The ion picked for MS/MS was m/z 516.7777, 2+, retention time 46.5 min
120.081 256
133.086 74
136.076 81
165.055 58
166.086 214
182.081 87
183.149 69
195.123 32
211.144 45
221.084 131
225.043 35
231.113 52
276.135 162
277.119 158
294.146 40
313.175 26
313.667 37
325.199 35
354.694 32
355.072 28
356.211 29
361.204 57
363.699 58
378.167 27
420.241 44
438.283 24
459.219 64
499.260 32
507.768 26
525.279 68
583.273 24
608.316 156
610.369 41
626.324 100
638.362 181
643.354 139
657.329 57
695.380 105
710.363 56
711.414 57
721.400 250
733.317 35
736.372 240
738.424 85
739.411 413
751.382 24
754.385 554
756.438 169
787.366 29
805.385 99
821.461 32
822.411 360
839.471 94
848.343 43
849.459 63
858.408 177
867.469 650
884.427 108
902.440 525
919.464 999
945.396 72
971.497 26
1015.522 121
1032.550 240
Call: LPAREATQF (prob. 0.99)
Modified residues: none; Molecular formula: C46H73N13O14; Calculated mass: 1031.5400 Da; Intensity explained: 62%; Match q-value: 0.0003; Source protein: Growth arrest-specific protein 6 (GAS6, Q14393); Residues: 33-41; Protein's organism: Homo sapiens; Residues the ladder does not order: A3-R4, E5-A6
Peak labels: 166.086: y1, 294.146: y2, 822.411: y7, 919.464: y8, 211.144: b2, 438.283: b4, 638.362: b6, 739.411: b7, 867.469: b8, 276.135: y2-H2O, 277.119: y2-NH3, 378.167: y3-NH3, 805.385: y7-NH3, 902.440: y8-NH3, 721.400: b7-H2O, 361.204: b7-H2O++, 849.459: b8-H2O, 183.149: a2, 610.369: a6, 711.414: a7, 839.471: a8, 507.768: parent-H2O++, 1032.550: parent, 325.199: int PAR, 525.279: int PAREA, 626.324: int PAREAT, 120.081: immonium F

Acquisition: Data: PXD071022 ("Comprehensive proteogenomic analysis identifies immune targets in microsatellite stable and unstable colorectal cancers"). The sample was prepared from Homo sapiens. The sample: material: primary tumor tissue (rectum); clinical group: rectum adenocarcinoma; extract: HLA class I peptides (W6/32 immunoprecipitation). The workflow contained no protease digestion step. MS used: Orbitrap Ascend.